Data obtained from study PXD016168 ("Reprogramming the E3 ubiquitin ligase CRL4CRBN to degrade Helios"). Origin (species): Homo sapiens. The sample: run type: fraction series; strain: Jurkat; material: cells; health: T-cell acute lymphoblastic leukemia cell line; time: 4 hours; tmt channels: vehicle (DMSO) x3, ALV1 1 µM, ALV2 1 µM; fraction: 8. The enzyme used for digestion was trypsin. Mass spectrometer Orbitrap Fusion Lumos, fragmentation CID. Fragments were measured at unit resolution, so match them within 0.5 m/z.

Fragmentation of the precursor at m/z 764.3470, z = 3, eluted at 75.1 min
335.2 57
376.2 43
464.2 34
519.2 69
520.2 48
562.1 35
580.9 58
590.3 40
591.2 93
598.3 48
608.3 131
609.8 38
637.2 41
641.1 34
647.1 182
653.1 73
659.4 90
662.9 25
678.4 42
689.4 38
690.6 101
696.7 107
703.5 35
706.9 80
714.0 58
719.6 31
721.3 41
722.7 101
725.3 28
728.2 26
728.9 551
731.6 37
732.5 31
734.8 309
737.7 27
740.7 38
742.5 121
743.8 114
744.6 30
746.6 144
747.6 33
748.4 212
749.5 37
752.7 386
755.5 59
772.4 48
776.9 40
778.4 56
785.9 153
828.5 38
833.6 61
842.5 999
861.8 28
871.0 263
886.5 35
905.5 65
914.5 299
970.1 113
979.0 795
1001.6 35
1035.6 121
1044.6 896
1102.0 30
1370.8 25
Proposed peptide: [+229.1629]-GGSLDINDGHC[+57.0215]GTGLGSEMNA
How sure: very strong, 99%
Modifications: a TMT 6/10/11-plex tag on the N-terminus and carbamidomethylation on C11; Chemical formula: C88[13C]4H148N27[15N]O36S2; Calculated monoisotopic mass: 2290.0157 Da; Precursor mass error: +1.5 ppm; Bond coverage: 14 of 20; Protein match: GRB2-related adapter protein 2 (GRAP2, O75791); Protein positions: 234-254; Species: Homo sapiens; Observed mass: 2290.019 Da
What each peak is: y3 335.2 | y4 464.2 | y6-NH3 591.2 | b10 2+ 598.3 | y6 608.3 | b5 659.4 | b11 2+ 678.4 | b12 2+ 706.9 | y7 721.3 | b13-H2O 2+ 748.4 | b6 772.4 | y8 778.4 | b14 2+ 785.9 | b15 2+ 842.5 | b16 2+ 871.0 | b7 886.5 | b17 2+ 914.5 | b18-H2O 2+ 970.1 | b18 2+ 979.0 | b8 1001.6 | b19-H2O 2+ 1035.6 | b19 2+ 1044.6